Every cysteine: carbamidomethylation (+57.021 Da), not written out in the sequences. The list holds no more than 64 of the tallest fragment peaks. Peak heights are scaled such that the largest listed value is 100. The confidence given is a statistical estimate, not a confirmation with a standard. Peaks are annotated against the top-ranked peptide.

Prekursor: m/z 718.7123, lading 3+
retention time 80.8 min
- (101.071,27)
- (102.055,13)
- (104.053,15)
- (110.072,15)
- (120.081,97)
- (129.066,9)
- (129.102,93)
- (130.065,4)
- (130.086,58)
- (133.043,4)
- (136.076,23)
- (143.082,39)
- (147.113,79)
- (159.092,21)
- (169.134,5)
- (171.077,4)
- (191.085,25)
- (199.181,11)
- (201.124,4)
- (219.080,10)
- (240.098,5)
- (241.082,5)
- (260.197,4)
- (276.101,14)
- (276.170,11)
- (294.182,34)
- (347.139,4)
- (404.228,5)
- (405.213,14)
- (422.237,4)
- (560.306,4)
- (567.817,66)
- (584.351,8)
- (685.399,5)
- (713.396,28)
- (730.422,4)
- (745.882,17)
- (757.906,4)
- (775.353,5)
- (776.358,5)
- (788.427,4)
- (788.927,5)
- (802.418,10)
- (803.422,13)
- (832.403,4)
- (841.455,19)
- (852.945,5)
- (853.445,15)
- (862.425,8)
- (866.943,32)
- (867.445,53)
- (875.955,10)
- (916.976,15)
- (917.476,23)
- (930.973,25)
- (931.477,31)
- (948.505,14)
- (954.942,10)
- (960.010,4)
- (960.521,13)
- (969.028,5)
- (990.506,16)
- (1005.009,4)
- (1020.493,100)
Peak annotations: 147.113 -> y1, 294.182 -> y2, 422.237 -> y3, 567.817 -> y10^2, 219.080 -> b2, 276.101 -> b3, 347.139 -> b4, 1020.493 -> b10, 745.882 -> b15^2, 802.418 -> b16^2, 866.943 -> b17^2, 930.973 -> b18^2, 129.102 -> y1-H2O, 130.086 -> y1-NH3, 276.170 -> y2-H2O, 404.228 -> y3-H2O, 405.213 -> y3-NH3, 788.427 -> y7-H2O, 960.010 -> y18-NH3^2, 191.085 -> a2, 129.066 -> internal GA, 143.082 -> internal AA, 101.071 -> Imm-Q, 102.055 -> Imm-E, 104.053 -> Imm-M, 120.081 -> Imm-F, 867.445 -> b17^2 M+1, 931.477 -> b18^2 M+1
Rank 1: SMGAVVRGFDTRAAALEQFK
Reliability: fairly confident, 90%
PTMs: none
Elemental formula: C94H152N28O28S
Theoretical neutral mass: 2153.1052 Da
Bonds covered: 9 of 19
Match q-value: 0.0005
Protein: NAD(P) transhydrogenase, mitochondrial (Nnt, Q61941)
Taxon: Mus musculus
Observed mass: 2153.115 Da
Residues whose order the peaks leave open: S1-M2, V5-D10, T11-A15

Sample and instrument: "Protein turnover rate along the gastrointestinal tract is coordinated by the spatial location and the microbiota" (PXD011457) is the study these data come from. The material is from Mus musculus. For digestion, trypsin was used. Note that fragmentation was by HCD.